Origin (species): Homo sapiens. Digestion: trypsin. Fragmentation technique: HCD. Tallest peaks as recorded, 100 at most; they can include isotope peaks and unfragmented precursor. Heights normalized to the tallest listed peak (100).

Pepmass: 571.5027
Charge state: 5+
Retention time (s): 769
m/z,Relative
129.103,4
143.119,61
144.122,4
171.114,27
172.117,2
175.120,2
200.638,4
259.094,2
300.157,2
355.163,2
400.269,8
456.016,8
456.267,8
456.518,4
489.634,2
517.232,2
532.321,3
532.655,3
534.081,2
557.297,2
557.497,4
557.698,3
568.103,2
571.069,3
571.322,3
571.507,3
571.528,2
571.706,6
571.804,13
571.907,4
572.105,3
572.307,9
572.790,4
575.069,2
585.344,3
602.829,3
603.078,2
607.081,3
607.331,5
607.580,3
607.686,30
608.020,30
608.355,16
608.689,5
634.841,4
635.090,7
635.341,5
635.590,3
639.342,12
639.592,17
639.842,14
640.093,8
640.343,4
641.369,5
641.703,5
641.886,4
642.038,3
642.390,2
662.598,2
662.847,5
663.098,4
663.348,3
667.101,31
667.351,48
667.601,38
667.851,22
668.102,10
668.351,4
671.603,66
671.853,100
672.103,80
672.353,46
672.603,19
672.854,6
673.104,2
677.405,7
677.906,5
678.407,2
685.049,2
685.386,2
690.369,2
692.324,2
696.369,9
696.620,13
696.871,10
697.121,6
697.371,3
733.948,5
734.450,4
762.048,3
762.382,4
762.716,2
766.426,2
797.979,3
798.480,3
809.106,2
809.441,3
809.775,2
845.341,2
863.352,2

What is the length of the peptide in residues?
25 residues long.

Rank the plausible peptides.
{"AVEEEDKMTPEQLAIKNVGKQDPKR": 0.99}

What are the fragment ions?
175.120 = y1, 400.269 = y3, 200.638 = y3^2, 585.344 = y10^2, 641.886 = y11^2, 677.405 = y12^2, 733.948 = y13^2, 489.634 = y13^3, 797.979 = y14^2, 532.321 = y14^3, 607.686 = y16^3, 641.369 = y17^3, 685.049 = y18^3, 809.106 = y21^3, 557.297 = y24^5, 171.114 = b2, 300.157 = b3, 517.232 = b9^2, 143.119 = a2, 568.103 = parent-NH3^5, 571.507 = parent^5, 355.163 = PEQ internal, 144.122 = a2+i, 172.117 = b2+i, 532.655 = y14^3+i, 557.497 = y24^5+i, 557.698 = y24^5+2i, 571.706 = parent^5+i, 571.907 = parent^5+2i, 572.105 = parent^5+3i, 608.020 = y16^3+i, 608.355 = y16^3+2i, 608.689 = y16^3+3i, 641.703 = y17^3+i, 642.038 = y17^3+2i, 642.390 = y11^2+i, 677.906 = y12^2+i, 678.407 = y12^2+2i, 685.386 = y18^3+i, 734.450 = y13^2+i, 798.480 = y14^2+i, 809.441 = y21^3+i, 809.775 = y21^3+2i